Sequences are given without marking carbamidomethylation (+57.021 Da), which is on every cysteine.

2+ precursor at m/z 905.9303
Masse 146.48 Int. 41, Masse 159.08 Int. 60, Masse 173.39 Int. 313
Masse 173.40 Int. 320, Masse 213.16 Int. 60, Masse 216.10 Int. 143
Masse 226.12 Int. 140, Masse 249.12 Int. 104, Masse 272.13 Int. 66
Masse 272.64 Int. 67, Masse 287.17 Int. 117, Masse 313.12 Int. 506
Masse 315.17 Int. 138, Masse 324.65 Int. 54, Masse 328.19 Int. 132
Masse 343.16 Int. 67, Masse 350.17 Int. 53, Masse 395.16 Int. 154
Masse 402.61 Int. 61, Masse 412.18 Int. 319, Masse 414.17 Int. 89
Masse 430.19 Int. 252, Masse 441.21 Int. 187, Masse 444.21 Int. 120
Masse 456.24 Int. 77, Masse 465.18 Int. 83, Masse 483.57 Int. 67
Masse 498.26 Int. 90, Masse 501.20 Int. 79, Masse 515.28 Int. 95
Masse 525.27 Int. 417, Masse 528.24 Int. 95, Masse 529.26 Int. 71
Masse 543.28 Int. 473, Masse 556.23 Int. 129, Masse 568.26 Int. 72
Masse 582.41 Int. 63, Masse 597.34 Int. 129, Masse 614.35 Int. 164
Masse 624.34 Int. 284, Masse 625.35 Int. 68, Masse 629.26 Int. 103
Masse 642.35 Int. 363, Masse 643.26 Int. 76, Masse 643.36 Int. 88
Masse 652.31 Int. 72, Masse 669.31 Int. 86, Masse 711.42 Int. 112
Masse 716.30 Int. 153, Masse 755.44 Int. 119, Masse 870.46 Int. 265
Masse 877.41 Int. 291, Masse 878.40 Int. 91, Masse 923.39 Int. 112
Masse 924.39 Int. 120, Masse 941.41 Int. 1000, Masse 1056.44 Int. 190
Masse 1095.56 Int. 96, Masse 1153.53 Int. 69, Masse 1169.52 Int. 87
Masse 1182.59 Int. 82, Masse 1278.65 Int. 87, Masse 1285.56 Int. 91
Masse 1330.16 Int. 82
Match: SAGVDLVLDPQSQSTM(+15.99)F
Match probability: 99%
Elemental formula: C77H123N19O29S | Backbone bonds with an ion: 13 of 16 | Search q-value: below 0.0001 | From protein: Bacterial extracellular solute-binding protein (FEAC_02050, A0A0D8FX36) | Organism: Ferrimicrobium acidiphilum | Order taken from the database: S1-A2, P10-Q11, M16-F17
Marked peaks:
313.12 → y2
414.17 → y3
501.20 → y4
629.26 → y5
716.30 → y6
941.41 → y8
1056.44 → y9
1169.52 → y10
159.08 → b2
216.10 → b3
315.17 → b4
430.19 → b5
543.28 → b6
642.35 → b7
870.46 → b9
1182.59 → b12
249.12 → y2-CH4SO
877.41 → y8-CH4SO
923.39 → y8-H2O
412.18 → b5-H2O
525.27 → b6-H2O
624.34 → b7-H2O
287.17 → a4
515.28 → a6
614.35 → a7
213.16 → internal-LV
226.12 → internal-PQ
272.13 → internal-GVD
328.19 → internal-VDL
343.16 → internal-AGVD
441.21 → internal-PQSQ
528.24 → internal-PQSQS

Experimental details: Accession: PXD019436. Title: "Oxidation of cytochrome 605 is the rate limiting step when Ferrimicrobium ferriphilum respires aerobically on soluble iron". Sample origin: Ferrimicrobium acidiphilum DSM 19497. Sample details: run type: fraction series; strain: DSM 19497; material: cells; fraction: basic reverse phase fraction 09. Proteolysis: trypsin. The mass spectrometer used was Orbitrap Fusion, with HCD as the fragmentation method.